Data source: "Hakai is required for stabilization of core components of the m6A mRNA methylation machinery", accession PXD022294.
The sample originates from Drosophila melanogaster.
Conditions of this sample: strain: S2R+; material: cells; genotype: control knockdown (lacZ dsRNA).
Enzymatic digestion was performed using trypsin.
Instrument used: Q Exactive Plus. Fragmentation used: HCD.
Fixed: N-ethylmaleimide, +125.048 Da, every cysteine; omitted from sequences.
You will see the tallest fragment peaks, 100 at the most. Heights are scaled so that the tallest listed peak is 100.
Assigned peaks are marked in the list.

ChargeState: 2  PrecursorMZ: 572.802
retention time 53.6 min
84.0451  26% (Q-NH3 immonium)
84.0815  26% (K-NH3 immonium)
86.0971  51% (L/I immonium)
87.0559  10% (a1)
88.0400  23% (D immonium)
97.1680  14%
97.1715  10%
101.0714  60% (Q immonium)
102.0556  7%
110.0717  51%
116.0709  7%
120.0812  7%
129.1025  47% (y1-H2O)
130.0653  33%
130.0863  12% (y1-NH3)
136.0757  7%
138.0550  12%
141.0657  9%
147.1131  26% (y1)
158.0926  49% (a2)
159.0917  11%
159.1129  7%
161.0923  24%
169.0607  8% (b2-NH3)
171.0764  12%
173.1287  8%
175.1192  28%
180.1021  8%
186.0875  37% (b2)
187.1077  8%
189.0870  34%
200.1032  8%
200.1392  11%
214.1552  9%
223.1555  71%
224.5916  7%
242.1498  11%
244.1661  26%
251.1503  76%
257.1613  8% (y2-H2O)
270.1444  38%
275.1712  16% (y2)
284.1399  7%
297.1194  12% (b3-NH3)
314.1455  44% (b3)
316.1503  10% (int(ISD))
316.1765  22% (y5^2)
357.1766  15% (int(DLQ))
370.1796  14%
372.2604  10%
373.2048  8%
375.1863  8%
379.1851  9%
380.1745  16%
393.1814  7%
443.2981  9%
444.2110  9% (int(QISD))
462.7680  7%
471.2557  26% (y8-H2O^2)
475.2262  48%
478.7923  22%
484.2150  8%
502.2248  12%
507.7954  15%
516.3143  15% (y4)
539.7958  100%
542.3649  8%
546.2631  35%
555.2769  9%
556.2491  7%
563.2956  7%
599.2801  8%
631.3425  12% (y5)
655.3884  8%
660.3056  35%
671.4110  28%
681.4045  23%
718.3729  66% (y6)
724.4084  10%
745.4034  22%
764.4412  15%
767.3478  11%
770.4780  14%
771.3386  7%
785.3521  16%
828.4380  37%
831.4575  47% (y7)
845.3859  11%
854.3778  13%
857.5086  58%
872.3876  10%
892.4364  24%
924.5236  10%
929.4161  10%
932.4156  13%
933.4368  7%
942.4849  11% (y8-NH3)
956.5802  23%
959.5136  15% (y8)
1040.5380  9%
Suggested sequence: NAQISDLQQK
Posterior probability: 99%
PTMs: none
Chemical formula: C47H81N15O18
Backbone bonds with an ion: 7 of 9
Protein: EG:BACR25B3.9 protein (Klp3A, Q9XZ29)
Residues: 834-843
Taxon: Drosophila melanogaster
Observed mass: 1143.589 Da
Order not shown by the fragments: N1-A2, L7-Q8
Apparently also in the isolation window: ESREPWSGQNAGQDR/3 at m/z 572.93, with y1 175.1192, y4 475.2262, b4 502.2248, y5 546.2631, b5 599.2801, y6 660.3056, y8 845.3859, b7 872.3876, b8 929.4161, y9 932.4156